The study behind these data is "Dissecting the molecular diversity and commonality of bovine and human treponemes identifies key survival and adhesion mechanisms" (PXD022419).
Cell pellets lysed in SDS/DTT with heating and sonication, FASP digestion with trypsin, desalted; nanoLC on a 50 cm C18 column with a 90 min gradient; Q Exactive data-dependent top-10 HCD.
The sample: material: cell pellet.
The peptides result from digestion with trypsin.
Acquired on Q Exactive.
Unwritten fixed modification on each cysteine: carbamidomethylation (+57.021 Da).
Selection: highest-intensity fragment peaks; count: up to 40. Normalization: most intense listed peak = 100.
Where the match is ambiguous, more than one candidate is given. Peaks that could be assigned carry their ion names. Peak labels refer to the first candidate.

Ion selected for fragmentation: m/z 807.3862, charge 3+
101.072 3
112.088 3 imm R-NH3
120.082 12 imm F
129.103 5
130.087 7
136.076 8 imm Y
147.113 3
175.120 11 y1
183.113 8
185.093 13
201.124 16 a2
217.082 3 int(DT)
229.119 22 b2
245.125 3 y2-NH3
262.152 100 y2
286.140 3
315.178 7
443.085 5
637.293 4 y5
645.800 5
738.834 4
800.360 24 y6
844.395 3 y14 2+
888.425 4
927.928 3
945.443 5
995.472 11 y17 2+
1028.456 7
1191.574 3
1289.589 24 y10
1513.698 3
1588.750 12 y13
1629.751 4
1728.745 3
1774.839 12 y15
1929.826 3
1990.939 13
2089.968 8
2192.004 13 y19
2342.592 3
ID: IDTTTNSVIADAFRDYPYDSR
Est. probability: 99%
Alternatives: nothing close
PTMs: none
Matched intensity: 69%
Precursor neutral mass: 2419.137 Da